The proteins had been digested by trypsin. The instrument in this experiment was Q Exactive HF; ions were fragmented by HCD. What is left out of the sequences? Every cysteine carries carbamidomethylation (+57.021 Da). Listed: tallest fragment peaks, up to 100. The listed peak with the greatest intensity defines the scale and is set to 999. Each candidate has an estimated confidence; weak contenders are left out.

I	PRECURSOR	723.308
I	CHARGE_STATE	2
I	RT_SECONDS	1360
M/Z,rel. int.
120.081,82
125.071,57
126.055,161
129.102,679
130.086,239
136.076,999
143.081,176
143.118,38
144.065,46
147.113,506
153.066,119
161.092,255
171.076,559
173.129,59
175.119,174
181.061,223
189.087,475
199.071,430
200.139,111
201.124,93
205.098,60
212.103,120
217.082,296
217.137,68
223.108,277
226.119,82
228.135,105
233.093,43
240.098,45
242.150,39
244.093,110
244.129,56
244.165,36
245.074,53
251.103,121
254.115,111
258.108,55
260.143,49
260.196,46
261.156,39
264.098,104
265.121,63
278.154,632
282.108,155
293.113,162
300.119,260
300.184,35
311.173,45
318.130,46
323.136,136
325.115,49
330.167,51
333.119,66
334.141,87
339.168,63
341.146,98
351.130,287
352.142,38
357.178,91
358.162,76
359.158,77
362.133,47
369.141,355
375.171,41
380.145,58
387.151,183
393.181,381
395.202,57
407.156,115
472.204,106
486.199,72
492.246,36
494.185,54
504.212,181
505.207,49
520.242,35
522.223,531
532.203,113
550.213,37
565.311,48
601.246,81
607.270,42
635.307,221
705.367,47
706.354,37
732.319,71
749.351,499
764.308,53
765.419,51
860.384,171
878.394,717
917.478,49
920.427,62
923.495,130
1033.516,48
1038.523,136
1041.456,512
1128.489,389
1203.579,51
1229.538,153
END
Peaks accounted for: 147.113 y1; 278.154 y2; 393.181 y3; 522.223 y4; 635.307 y5; 749.351 y6; 878.394 y7; 1041.456 y8; 1128.489 y9; 1229.538 y10; 217.082 b2; 318.130 b3; 129.102 y1-H2O; 130.086 y1-NH3; 260.143 y2-H2O; 375.171 y3-H2O; 504.212 y4-H2O; 732.319 y6-NH3; 860.384 y7-H2O; 199.071 b2-H2O; 300.119 b3-H2O; 387.151 b4-H2O; 550.213 b5-H2O; 189.087 a2; 200.139 internal-NI-CO; 223.108 internal-SY-CO; 228.135 internal-NI; 233.093 internal-SY-H2O; 244.093 internal-EN; 251.103 internal-SY; 265.121 internal-YE-CO; 293.113 internal-YE; 339.168 internal-ENI-H2O; 357.178 internal-ENI; 358.162 internal-IED; 362.133 internal-SYE-H2O; 380.145 internal-SYE; 407.156 internal-YEN; 472.204 internal-NIED; 494.185 internal-SYEN; 520.242 internal-YENI; 136.076 Y immonium
Peptide: ESTSYENIEDMK
Probability: 99%
Molecular formula: C59H92N14O26S
Monoisotopic mass: 1444.6028 Da
Share of listed intensity explained: 65%
Bonds covered: 10 of 11
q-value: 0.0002
Observed mass: 1444.601 Da